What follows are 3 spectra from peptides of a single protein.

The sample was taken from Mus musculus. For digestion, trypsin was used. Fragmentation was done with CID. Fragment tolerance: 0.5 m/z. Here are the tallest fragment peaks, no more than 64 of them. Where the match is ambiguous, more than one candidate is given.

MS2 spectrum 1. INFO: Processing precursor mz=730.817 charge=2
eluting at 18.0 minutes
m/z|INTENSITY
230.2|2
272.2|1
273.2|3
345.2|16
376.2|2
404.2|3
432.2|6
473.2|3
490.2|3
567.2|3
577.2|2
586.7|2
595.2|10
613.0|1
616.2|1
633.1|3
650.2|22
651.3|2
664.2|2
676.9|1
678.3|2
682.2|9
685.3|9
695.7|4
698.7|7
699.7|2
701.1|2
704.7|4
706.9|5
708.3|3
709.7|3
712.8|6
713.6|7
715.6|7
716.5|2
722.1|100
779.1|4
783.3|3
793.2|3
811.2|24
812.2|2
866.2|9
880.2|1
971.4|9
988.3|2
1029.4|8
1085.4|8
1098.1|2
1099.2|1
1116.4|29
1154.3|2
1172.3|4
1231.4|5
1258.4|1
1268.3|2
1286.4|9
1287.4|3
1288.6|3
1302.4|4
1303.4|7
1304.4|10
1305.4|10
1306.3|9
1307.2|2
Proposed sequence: [+229.1629]-DSYSEC[+57.0215]NSNR
Est. probability: 99%
Ion assignments: p-H2O++ at 722.1 | y9+ at 1116.4 | b5+ at 811.2 | y5+ at 650.2 | b1+ at 345.2 | b3+ at 595.2 | y7+ at 866.2 | b4+ at 682.2 | b9+ at 1286.4 | b6+ at 971.4 | b7+ at 1085.4 | y8+ at 1029.4 | b2+ at 432.2 | b8+ at 1172.3 | y6+ at 779.1 | y4-NH3+ at 473.2 | b9+ isotope at 1287.4 | b5-H2O+ at 793.2 | y5-NH3+ at 633.1 | a2+ at 404.2 | y4+ at 490.2 | a5+ at 783.3 | a3+ at 567.2 | b3-H2O+ at 577.2 | y5+ isotope at 651.3 | b5+ isotope at 812.2

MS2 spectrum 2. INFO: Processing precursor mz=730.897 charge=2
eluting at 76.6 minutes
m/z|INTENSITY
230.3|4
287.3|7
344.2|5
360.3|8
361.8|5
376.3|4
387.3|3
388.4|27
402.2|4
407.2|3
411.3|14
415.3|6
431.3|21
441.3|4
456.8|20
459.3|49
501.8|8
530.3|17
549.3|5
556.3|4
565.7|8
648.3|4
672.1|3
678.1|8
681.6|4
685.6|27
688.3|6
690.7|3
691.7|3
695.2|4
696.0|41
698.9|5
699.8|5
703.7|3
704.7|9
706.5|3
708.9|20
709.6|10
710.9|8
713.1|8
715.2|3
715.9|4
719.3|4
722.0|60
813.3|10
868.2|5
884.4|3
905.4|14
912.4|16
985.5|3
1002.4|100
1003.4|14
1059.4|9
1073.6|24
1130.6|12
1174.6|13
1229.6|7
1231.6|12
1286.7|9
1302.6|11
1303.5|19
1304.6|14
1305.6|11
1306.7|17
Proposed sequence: [+229.1629]-GTAPPC[+57.0215]VFAVGR
Est. probability: 99%
Ion assignments: y9+ at 1002.4 | p-H2O++ at 722.0 | b3+ at 459.3 | b2+ at 388.4 | y10+ at 1073.6 | a3+ at 431.3 | b7+ at 912.4 | y8+ at 905.4 | y9+ isotope at 1003.4 | y11+ at 1174.6 | b9+ at 1130.6 | b6+ at 813.3 | b8+ at 1059.4 | b11+ at 1286.7 | a2+ at 360.3 | y9++ at 501.8 | b10+ at 1229.6 | b1+ at 287.3 | y5+ at 549.3 | b3-H2O+ at 441.3 | y6+ at 648.3 | b4+ at 556.3 | y4+ at 402.2 | y9-NH3+ at 985.5

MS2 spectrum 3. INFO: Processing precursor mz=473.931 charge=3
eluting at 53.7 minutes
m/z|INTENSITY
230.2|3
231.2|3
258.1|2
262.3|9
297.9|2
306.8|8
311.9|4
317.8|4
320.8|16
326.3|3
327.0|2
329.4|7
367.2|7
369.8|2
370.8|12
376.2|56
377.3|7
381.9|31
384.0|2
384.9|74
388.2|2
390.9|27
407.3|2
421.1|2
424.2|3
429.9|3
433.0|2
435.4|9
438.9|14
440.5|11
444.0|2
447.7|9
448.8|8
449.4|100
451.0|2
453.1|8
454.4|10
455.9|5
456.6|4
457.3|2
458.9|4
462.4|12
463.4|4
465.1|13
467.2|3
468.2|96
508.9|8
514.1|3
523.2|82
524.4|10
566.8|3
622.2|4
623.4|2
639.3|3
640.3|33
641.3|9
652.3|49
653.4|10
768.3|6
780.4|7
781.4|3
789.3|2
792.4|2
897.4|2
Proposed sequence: [+229.1629]-HSWQEFK[+229.1629]
Est. probability: 99%
Ion assignments: b5++ at 449.4 | p-H2O+++ at 468.2 | y2+ at 523.2 | b4++ at 384.9 | y1+ at 376.2 | y3+ at 652.3 | b3+ at 640.3 | y4++ at 390.9 | b3++ at 320.8 | y3+ isotope at 653.4 | y2+ isotope at 524.4 | y2++ at 262.3 | b3+ isotope at 641.3 | y1+ isotope at 377.3 | b1+ at 367.2 | y4+ at 780.4 | b4+ at 768.3 | b3-H2O+ at 622.2 | y4+ isotope at 781.4 | b3-H2O+ isotope at 623.4 | b5+ at 897.4

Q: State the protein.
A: Phosphatidylinositol 3,4,5-trisphosphate-dependent Rac exchanger 1 protein (Prex1, Q69ZK0).